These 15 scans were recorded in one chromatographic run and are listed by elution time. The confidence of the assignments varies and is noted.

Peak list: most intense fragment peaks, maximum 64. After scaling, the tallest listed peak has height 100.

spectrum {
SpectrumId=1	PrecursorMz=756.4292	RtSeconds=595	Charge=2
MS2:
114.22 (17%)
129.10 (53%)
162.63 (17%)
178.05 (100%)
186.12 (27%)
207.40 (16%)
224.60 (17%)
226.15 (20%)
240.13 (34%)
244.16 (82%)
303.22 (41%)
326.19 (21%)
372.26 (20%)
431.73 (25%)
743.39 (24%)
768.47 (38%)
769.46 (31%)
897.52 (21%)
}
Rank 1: VEEKKEPAVEKPK with an M+1 precursor
Conf.: strong
Source protein: Neurofilament heavy polypeptide (NEFH, P12036) | Protein positions: 874-886
Matched peaks:
- y(2) +PK, 244.16
- y(3) +K, 372.26
- y(7), 768.47
- b(6), 743.39
- y(1)-H2O, 129.10
- y(2)-H2O, 226.15

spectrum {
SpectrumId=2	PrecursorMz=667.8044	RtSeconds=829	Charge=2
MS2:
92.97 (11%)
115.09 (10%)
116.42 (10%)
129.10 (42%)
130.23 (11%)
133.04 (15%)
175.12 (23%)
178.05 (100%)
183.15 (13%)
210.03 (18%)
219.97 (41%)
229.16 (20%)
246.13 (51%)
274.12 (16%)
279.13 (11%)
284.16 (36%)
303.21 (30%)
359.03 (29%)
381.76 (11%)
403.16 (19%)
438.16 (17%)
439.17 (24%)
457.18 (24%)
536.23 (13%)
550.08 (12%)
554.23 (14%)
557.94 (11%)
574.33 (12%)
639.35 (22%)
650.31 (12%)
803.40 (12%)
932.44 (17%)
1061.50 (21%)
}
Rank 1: C[+57.0215]LEENN[+0.9840]GVDKR
Conf.: strong
Matched peaks:
- y(1) +R, 175.12
- y(2) +K, 303.21
- y(5) +GVD, 574.33
- y(7) +NN[+0.9840], 803.40
- y(8) +E, 932.44
- y(9) +E, 1061.50
- b(2) +C[+57.0215]L, 274.12
- b(3) +E, 403.16
- a(1), 133.04
- a(2), 246.13

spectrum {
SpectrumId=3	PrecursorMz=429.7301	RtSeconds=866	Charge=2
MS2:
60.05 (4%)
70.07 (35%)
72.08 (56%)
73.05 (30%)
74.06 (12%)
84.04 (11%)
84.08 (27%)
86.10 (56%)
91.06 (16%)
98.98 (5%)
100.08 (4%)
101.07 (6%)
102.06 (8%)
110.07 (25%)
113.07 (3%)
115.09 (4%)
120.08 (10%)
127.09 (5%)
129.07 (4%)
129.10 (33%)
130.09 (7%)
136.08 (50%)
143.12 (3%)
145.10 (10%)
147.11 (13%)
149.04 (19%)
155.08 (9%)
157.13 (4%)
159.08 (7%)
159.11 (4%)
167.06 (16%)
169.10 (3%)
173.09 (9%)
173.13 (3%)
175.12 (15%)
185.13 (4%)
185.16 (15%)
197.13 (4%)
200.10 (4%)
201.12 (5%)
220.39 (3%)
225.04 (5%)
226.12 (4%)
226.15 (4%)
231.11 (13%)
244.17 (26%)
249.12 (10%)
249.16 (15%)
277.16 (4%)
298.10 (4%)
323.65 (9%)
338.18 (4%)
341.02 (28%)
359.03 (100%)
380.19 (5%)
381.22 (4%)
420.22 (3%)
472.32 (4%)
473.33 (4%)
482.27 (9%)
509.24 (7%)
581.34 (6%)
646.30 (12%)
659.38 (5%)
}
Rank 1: EFVTHPK with an M+1 precursor
Conf.: strong
Matched peaks:
- y(1) +K, 147.11
- y(2) +P, 244.17
- y(3) +H, 381.22
- y(4) +T, 482.27
- y(5) +V, 581.34
- y(1)-H2O, 129.10
- y(1)-NH3, 130.09
- y(2)-H2O, 226.15
- a(1), 102.06
- a(2), 249.12
- parent-H2O^2+, 420.22
- int(VTH), 338.18
- Imm-P, 70.07
- Imm-V, 72.08
- Imm-T, 74.06
- Imm-E-H2O, 84.04
- Imm-K-NH3, 84.08
- Imm-H, 110.07
- Imm-F, 120.08

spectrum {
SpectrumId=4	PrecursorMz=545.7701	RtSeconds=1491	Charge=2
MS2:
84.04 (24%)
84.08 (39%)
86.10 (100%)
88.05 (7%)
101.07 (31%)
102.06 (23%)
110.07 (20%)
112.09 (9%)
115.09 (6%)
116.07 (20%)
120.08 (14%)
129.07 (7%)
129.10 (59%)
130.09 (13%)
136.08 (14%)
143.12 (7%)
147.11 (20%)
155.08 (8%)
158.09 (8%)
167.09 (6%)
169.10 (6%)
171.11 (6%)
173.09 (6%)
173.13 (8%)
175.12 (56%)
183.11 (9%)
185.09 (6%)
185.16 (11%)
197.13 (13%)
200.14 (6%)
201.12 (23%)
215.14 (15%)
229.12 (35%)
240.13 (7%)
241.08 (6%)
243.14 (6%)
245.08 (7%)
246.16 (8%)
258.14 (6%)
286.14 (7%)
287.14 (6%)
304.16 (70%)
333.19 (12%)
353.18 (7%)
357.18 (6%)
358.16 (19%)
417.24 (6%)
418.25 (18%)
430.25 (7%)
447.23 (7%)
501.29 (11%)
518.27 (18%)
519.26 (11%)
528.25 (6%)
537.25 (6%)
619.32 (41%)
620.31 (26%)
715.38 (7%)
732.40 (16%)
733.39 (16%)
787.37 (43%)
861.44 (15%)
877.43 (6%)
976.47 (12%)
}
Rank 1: unidentified

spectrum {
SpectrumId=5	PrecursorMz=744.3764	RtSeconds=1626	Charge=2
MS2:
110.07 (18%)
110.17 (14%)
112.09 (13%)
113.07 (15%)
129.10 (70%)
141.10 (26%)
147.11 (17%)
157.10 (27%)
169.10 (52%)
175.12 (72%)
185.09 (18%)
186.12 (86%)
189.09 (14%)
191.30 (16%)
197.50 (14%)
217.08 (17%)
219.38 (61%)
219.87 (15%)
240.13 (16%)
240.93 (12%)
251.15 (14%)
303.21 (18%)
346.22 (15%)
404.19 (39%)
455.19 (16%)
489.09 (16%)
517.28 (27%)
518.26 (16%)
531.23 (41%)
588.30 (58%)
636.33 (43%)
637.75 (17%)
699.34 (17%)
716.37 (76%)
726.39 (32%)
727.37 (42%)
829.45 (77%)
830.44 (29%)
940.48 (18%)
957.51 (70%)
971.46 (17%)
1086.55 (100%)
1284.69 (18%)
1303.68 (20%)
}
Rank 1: SEK[+57.0215]EQLQALNDR
Conf.: moderate
Matched peaks:
- y(1) +R, 175.12
- y(3) +ND, 404.19
- y(4) +L, 517.28
- y(5) +A, 588.30
- y(6) +Q, 716.37
- y(7) +L, 829.45
- y(8) +Q, 957.51
- y(9) +E, 1086.55
- y(10)^2+ +K[+57.0215], 636.33
- b(2) +SE, 217.08
- b(4) +K[+57.0215]E, 531.23
- b(8), 971.46
- y(6)-NH3, 699.34
- y(8)-NH3, 940.48
- a(2), 189.09
- Imm-R-NH3, 112.09

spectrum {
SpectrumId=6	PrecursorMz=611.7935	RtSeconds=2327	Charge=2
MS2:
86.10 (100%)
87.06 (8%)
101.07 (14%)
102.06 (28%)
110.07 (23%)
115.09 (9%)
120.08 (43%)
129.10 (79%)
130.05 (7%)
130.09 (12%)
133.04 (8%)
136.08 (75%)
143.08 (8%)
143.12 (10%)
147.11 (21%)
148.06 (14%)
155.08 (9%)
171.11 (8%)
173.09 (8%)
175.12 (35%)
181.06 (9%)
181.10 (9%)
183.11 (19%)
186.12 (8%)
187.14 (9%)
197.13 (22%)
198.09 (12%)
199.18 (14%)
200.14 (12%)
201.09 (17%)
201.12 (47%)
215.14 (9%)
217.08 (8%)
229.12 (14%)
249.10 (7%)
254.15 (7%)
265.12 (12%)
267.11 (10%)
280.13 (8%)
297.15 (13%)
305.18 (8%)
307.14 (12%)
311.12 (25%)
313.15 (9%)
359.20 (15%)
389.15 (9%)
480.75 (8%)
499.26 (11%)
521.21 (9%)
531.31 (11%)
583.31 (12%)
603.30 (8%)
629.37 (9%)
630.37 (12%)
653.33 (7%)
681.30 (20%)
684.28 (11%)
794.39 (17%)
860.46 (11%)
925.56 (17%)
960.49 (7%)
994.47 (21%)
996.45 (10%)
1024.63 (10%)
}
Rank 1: EVAEIC[+57.0215]TLC[+57.0215]K
Conf.: moderate
Matched peaks:
- y(1) +K, 147.11
- y(2) +C[+57.0215], 307.14
- y(5) +C[+57.0215]TL, 681.30
- y(6) +I, 794.39
- y(8) +AE, 994.47
- b(2) +EV, 229.12
- y(1)-H2O, 129.10
- y(1)-NH3, 130.09
- a(1), 102.06
- a(2), 201.12
- Imm-L/I, 86.10
- Imm-C(cam), 133.04

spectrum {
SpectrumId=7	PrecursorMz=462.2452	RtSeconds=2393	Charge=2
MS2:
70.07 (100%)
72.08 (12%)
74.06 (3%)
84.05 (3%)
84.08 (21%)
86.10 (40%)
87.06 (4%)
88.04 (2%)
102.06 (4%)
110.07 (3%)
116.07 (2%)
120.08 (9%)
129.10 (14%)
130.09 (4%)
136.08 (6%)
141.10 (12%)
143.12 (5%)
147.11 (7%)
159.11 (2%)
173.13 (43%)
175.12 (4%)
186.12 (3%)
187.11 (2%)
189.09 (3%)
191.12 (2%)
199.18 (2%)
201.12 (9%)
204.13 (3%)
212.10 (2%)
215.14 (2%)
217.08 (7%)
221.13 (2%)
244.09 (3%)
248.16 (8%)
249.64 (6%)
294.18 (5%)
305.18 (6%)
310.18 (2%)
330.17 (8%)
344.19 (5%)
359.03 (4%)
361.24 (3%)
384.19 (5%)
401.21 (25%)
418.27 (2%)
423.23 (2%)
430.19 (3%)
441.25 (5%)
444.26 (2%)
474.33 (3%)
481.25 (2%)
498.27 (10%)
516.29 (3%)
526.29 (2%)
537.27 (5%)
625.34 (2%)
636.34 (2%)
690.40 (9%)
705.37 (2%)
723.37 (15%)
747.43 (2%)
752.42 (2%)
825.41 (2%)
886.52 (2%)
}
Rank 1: SLSVNEFK
Conf.: strong
Source protein: Protein S100-A13 (S100A13, Q99584) | Protein positions: 32-39
Matched peaks:
- y(1) +K, 147.11
- y(2) +F, 294.18
- y(4) +NE, 537.27
- y(5) +V, 636.34
- y(6) +S, 723.37
- b(2) +SL, 201.12
- y(1)-H2O, 129.10
- y(1)-NH3, 130.09
- a(2), 173.13
- int(SVNE), 430.19
- Imm-V, 72.08
- Imm-E-H2O, 84.05
- Imm-K-NH3, 84.08
- Imm-L/I, 86.10
- Imm-N, 87.06
- Imm-E, 102.06
- Imm-F, 120.08

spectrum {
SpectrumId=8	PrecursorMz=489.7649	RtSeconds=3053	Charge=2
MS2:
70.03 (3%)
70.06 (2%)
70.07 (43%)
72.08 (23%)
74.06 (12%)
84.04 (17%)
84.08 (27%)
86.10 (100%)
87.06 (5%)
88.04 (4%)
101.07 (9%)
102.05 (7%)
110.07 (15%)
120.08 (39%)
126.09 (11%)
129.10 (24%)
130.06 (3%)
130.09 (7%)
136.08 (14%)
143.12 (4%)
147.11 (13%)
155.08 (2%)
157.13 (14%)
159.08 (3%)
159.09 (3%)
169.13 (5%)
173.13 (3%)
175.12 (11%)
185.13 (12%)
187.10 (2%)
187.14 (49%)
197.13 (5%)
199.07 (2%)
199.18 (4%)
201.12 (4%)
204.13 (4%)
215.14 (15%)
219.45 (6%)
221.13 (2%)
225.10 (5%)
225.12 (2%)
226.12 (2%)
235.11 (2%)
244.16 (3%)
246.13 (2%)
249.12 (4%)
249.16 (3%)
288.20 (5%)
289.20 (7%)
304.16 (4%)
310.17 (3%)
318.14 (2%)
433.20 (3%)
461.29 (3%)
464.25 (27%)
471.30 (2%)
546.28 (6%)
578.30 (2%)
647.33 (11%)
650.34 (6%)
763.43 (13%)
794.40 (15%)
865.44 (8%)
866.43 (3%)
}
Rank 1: LAFTLEER
Conf.: strong
Source protein: NADP-dependent malic enzyme (ME1, P48163) | Protein positions: 28-35
Matched peaks:
- y(1) +R, 175.12
- y(2) +E, 304.16
- y(3) +E, 433.20
- y(4) +L, 546.28
- y(5) +T, 647.33
- y(6) +F, 794.40
- y(7) +A, 865.44
- b(2) +LA, 185.13
- a(2), 157.13
- Imm-T, 74.06
- Imm-E-H2O, 84.04
- Imm-L/I, 86.10
- Imm-E, 102.05
- Imm-F, 120.08

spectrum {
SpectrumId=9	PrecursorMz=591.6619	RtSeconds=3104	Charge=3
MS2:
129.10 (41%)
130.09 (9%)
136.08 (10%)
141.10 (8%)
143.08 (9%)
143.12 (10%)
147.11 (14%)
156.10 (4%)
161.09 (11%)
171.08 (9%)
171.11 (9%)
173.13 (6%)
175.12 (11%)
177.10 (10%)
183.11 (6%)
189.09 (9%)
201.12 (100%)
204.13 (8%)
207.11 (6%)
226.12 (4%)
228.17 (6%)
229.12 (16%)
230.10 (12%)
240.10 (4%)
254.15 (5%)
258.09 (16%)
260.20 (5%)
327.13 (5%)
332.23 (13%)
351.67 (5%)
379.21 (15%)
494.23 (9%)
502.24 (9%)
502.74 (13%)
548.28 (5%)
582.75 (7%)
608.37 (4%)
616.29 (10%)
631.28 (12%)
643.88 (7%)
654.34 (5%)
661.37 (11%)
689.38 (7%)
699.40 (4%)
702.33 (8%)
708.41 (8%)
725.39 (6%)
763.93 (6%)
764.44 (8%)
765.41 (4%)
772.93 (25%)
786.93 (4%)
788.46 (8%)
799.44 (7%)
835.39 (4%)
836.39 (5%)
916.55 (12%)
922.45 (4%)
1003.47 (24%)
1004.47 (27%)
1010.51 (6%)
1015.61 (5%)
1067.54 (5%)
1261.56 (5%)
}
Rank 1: DIEEASLVKVELDK[+57.0215]K
Conf.: moderate
Matched peaks:
- y(1) +K, 147.11
- y(2) +K[+57.0215], 332.23
- y(5) +ELD, 689.38
- y(6) +V, 788.46
- y(7) +K, 916.55
- y(8) +V, 1015.61
- y(10)^2+ +SL, 608.37
- y(11)^2+ +A, 643.88
- y(12)^2+ +E, 708.41
- y(13)^2+ +E, 772.93
- b(2) +DI, 229.12
- y(1)-H2O, 129.10
- y(1)-NH3, 130.09
- y(12)-H2O^2+, 699.40
- y(13)-H2O^2+, 763.93
- a(2), 201.12

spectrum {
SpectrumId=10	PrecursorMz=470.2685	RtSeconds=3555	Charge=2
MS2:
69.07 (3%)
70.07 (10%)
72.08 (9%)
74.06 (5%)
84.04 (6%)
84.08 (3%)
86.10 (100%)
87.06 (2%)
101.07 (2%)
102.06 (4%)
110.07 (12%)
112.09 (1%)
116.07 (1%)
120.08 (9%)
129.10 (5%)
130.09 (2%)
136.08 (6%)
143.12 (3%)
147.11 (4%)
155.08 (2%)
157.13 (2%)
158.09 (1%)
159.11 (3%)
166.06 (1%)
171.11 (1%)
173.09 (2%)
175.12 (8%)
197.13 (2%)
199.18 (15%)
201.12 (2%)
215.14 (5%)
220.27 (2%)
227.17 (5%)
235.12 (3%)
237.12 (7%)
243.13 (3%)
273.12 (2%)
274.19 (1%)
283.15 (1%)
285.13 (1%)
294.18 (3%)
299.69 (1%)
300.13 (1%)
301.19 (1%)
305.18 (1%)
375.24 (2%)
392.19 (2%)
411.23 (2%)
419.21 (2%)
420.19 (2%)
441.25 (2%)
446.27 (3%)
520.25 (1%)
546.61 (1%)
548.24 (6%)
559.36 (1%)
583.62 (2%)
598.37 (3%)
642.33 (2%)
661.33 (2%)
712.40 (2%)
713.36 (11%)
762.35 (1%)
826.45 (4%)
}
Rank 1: ILASNFFK
Conf.: moderate
Matched peaks:
- y(1) +K, 147.11
- y(2) +F, 294.18
- y(3) +F, 441.25
- y(5) +SN, 642.33
- y(6) +A, 713.36
- y(7) +L, 826.45
- b(2) +IL, 227.17
- y(1)-H2O, 129.10
- y(1)-NH3, 130.09
- a(2), 199.18
- int(ASN), 273.12
- Imm-K-NH3, 84.08
- Imm-L/I, 86.10
- Imm-N, 87.06
- Imm-F, 120.08

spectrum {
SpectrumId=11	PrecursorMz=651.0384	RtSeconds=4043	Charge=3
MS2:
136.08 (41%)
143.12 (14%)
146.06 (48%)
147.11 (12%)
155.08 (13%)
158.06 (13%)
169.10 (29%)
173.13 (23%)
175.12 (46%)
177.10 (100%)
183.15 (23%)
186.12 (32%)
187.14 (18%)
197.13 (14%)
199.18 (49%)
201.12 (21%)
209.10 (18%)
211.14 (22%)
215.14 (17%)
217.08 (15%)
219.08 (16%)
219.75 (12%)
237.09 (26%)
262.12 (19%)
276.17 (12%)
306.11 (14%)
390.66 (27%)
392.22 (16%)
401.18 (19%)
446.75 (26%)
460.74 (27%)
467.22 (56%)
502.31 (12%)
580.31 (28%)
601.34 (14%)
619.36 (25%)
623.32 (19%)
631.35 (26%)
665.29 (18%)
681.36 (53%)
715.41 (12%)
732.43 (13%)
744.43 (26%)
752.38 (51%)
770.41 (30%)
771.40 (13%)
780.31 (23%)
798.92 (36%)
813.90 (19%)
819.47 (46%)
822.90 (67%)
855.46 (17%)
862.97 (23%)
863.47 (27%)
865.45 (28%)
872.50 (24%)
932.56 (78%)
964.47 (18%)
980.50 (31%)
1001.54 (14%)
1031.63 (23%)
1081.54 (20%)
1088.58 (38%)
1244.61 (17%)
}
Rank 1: IIKPC[+57.0215]NH[+57.0215]VLSLSFPIR
Conf.: moderate
Other contenders: IIK[+57.0215]PC[+57.0215]NHVLSLSFPIR, very weak
Matched peaks (top candidate):
- y(1) +R, 175.12
- y(5), 619.36
- y(7) +SL, 819.47
- y(8) +L, 932.56
- y(9) +V, 1031.63
- y(13)^2+, 798.92
- y(14)^2+ +K, 862.97
- b(7)^2+, 460.74
- y(5)-H2O, 601.34
- y(6)-NH3, 715.41
- b(8)-H2O, 1001.54
- a(2), 199.18
- y(14)^2+ M+1, 863.47

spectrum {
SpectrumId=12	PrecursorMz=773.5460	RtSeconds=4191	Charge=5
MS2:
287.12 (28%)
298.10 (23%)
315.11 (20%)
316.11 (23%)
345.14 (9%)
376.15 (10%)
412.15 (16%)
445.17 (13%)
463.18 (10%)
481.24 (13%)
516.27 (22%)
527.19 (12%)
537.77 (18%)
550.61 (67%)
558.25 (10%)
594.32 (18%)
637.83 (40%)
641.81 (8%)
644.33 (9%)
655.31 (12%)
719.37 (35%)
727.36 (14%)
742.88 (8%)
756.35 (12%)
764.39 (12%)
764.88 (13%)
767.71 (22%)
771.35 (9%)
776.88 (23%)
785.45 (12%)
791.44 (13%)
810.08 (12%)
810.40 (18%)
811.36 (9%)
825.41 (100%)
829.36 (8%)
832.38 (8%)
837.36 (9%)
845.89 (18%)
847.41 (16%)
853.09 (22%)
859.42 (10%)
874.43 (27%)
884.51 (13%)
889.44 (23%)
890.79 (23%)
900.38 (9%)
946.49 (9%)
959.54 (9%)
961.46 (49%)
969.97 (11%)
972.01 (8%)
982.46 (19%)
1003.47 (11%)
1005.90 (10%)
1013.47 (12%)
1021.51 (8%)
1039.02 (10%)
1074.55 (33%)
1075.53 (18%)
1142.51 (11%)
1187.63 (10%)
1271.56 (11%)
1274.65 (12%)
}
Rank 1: none found

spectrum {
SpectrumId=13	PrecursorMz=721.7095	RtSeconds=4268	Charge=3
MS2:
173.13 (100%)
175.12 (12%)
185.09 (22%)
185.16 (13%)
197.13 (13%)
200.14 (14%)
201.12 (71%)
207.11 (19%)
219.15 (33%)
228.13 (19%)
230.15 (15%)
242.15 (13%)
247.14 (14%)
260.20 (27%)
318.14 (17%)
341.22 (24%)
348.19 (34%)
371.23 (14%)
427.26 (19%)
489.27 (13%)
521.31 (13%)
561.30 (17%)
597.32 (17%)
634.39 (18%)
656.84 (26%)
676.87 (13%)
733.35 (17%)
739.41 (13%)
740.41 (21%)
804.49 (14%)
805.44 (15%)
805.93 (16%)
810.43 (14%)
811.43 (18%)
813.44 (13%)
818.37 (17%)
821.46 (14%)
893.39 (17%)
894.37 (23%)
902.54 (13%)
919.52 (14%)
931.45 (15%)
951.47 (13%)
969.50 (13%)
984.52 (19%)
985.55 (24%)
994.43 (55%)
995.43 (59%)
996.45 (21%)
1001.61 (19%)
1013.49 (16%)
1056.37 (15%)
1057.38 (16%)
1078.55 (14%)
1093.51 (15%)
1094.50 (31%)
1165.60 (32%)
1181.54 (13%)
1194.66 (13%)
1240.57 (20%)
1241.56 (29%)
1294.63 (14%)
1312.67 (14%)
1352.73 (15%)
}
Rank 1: FSTFAGSITGPLYTHRPPIT
Conf.: strong
Source protein: Neurofilament medium polypeptide (NEFM, P07197) | Protein positions: 412-431
Matched peaks:
- y(4), 427.26
- y(7) +THR, 821.46
- y(8) +Y, 984.52
- y(10) +PL, 1194.66
- y(12) +TG, 1352.73
- y(12)^2+, 676.87
- y(15)^2+ +GSI, 805.44
- b(3)-H2O, 318.14
- a(2), 207.11
- y(15)^2+ M+1, 805.93

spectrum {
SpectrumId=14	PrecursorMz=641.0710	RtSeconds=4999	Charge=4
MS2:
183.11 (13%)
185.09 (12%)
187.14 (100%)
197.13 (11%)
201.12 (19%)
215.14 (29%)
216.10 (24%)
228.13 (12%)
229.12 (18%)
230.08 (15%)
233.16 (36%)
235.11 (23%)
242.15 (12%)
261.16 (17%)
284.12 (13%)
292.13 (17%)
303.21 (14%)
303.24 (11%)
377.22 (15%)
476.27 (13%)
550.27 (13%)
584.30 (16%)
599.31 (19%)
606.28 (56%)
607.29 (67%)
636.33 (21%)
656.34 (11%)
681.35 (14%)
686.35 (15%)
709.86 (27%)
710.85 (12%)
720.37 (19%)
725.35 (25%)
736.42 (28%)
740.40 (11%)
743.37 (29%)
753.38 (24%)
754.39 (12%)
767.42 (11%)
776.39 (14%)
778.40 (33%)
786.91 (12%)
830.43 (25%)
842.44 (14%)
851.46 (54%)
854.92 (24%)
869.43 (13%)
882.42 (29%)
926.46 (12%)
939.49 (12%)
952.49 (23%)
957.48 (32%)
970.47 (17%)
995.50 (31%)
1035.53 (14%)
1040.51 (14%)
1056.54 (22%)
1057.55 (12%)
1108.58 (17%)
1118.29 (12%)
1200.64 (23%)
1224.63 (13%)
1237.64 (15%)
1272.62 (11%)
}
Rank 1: [+57.0215]-KVNAEGSVDSVFSQVC[+57.0215]THLDALK
Conf.: very weak
Other contenders: K[+57.0215]VNAEGSVDSVFSQVC[+57.0215]THLDALK, very weak
Matched peaks (top candidate):
- y(9), 1056.54
- y(11)^2+ +SQ, 636.33
- y(12)^2+ +F, 709.86
- b(5), 599.31
- b(6) +G, 656.34
- b(7) +S, 743.37
- b(8) +V, 842.44
- b(9) +D, 957.48
- b(14)^2+, 753.38
- y(10)-NH3^2+, 584.30
- b(7)-H2O, 725.35
- b(12)-H2O, 1272.62

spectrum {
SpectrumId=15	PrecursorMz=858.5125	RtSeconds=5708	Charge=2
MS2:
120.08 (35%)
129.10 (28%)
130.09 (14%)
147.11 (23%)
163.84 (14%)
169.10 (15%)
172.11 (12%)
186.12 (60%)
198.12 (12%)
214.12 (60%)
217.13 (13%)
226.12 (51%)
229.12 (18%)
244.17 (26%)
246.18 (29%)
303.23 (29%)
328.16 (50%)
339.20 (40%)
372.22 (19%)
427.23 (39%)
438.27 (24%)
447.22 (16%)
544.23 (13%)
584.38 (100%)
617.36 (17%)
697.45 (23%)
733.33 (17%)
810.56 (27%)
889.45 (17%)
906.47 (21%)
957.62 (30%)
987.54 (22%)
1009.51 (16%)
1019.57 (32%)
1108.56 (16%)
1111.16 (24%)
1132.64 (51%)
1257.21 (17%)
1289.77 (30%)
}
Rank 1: NVNVFK[+57.0215]FIIPQIVK
Conf.: moderate
Matched peaks:
- y(1) +K, 147.11
- y(2) +V, 246.18
- y(5) +PQI, 584.38
- y(6) +I, 697.45
- y(7) +I, 810.56
- y(8) +F, 957.62
- y(10) +FK[+57.0215], 1289.77
- b(2) +NV, 214.12
- b(3) +N, 328.16
- b(4) +V, 427.23
- b(7) +FK[+57.0215]F, 906.47
- b(8) +I, 1019.57
- b(9) +I, 1132.64
- y(1)-H2O, 129.10
- y(1)-NH3, 130.09
- b(7)-NH3, 889.45
- a(2), 186.12
- int(PQ-CO), 198.12
- int(PQ), 226.12
- int(IPQ), 339.20
- int(PQIV), 438.27
- Imm-F, 120.08

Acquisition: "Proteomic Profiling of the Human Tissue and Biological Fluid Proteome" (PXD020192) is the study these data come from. In terms of species, the sample is from Homo sapiens. Sample details: material: medulla oblongata; clinical group: normal. The digest was prepared with trypsin. How were the spectra acquired? On Q Exactive HF, using HCD.